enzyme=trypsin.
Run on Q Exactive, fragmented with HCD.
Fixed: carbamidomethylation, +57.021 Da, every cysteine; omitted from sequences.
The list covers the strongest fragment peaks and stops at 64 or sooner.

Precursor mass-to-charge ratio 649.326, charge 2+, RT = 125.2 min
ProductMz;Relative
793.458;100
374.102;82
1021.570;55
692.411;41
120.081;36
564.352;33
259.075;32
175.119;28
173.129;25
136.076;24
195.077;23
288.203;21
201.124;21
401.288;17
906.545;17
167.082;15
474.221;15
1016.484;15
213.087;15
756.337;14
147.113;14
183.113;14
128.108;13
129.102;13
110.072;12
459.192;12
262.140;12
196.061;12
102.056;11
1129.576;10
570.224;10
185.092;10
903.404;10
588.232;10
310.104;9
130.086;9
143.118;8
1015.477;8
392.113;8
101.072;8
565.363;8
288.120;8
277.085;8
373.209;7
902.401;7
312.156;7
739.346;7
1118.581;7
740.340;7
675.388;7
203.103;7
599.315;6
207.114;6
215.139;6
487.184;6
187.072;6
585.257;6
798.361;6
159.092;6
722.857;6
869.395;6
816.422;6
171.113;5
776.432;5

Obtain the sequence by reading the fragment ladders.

The precursor ion (m/z 649.326, charge 2+) has a neutral mass of 1296.637 Da.

y ladder, starting at 19.018 for water plus a proton, read from the C-terminus:
y1 175.119: +156.101 = R
y2 288.203: +113.084 = L/I
y3 401.288: +113.085 = L/I
y4 564.352: +163.064 = Y
y5 692.411: +128.059 = Q
y6 793.458: +101.047 = T
y7 906.545: +113.087 = L/I
y8 1021.570: +115.025 = D
Spacing between the final y ion and MH+: 276.07 = possibly E + M(+15.99)

The b ladder begins at 1.007 (a proton) and is read from the N-terminus:
b2 277.085: +276.078 = possibly E + M(+15.99)
b3 392.113: +115.028 = D

That gives (276.078 Da)DLTQYLLR; these steps do not settle the rest. Any L could be I.

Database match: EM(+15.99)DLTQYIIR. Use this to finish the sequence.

The gap of 276.078 is EM(+15.99), calculated 276.078.
Peptide mass: 1296.638 Da (calculated).

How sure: confident
Peaks accounted for:
| m/z | ion |
|---|---|
| 793.458 | y6 |
| 374.102 | b3-H2O |
| 1021.570 | y8 |
| 692.411 | y5 |
| 564.352 | y4 |
| 259.075 | b2-H2O |
| 175.119 | y1 |
| 136.076 | imm. Y |
| 288.203 | y2 |
| 401.288 | y3 |
| 906.545 | y7 |
| 213.087 | b2-CH4SO |
| 102.056 | a1 |
| 588.232 | b5-H2O |
| 392.113 | b3 |
| 101.072 | imm. Q |
| 277.085 | b2 |
| 675.388 | y5-NH3 |
| 215.139 | internal-LT |
| 487.184 | b4-H2O |
| 776.432 | y6-NH3 |